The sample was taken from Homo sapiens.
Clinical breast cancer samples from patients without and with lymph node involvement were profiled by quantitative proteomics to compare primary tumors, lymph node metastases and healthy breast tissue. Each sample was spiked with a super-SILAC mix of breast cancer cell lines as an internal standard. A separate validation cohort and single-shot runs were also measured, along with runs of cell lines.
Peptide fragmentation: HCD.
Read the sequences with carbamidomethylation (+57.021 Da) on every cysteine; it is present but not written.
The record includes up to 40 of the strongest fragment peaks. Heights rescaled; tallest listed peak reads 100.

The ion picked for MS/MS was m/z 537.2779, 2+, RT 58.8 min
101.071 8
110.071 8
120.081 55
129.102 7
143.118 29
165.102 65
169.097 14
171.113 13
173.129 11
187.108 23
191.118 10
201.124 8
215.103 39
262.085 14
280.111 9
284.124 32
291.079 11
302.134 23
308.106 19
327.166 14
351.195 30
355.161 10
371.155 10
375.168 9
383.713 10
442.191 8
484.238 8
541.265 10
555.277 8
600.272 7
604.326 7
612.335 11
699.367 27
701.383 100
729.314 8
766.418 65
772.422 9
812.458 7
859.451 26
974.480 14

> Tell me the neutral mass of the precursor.
In daltons, 1072.541, from (m/z − 1.00728) × 2.

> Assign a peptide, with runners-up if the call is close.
{"VDSAPGTDLAK": 0.99}

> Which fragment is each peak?
129.102 -> y1-H2O, 169.097 -> internal-AP, 187.108 -> a2, 201.124 -> y2-NH3, 215.103 -> b2, 284.124 -> b3-H2O, 302.134 -> b3, 327.166 -> internal-APGT, 351.195 -> y7^2, 355.161 -> b4-H2O, 371.155 -> internal-DSAP, 484.238 -> internal-PGTDL, 555.277 -> internal-PGTDLA, 604.326 -> y6, 701.383 -> y7, 772.422 -> y8, 859.451 -> y9, 974.480 -> y10